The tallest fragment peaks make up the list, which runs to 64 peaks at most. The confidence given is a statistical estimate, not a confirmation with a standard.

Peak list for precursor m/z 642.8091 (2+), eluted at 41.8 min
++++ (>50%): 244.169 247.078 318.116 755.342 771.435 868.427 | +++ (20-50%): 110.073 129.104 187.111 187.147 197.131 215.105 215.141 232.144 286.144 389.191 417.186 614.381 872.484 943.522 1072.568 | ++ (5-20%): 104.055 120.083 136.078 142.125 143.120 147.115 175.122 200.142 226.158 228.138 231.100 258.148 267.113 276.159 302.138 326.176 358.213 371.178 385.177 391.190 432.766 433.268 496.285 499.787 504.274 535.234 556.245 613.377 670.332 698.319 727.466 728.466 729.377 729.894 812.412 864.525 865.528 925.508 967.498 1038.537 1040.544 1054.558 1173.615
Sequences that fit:
1. MDAVLGYSTDGR, probability 99%
Mods: none
Elemental formula: C53H85N15O20S
Precursor error: +17.1 ppm
Matched intensity: 37%
Bonds covered: 7 of 11
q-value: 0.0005
Neutral mass: 1283.604 Da
Fragment annotation: 104.055 -> imm M, 136.078 -> imm Y, 175.122 -> y1, 232.144 -> y2, 247.078 -> b2, 286.144 -> DAV internal, 318.116 -> b3, 389.191 -> a4, 417.186 -> b4, 698.319 -> y6, 755.342 -> y7, 868.427 -> y8, 967.498 -> y9, 1038.537 -> y10

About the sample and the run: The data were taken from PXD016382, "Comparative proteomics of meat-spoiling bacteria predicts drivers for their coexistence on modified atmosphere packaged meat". Recorded for this sample: material: bacterial cells; medium: meat simulation medium; time: exponential growth phase. The proteins underwent trypsin digestion. The fragmentation method was HCD, and the measurements were made on Q Exactive HF-X.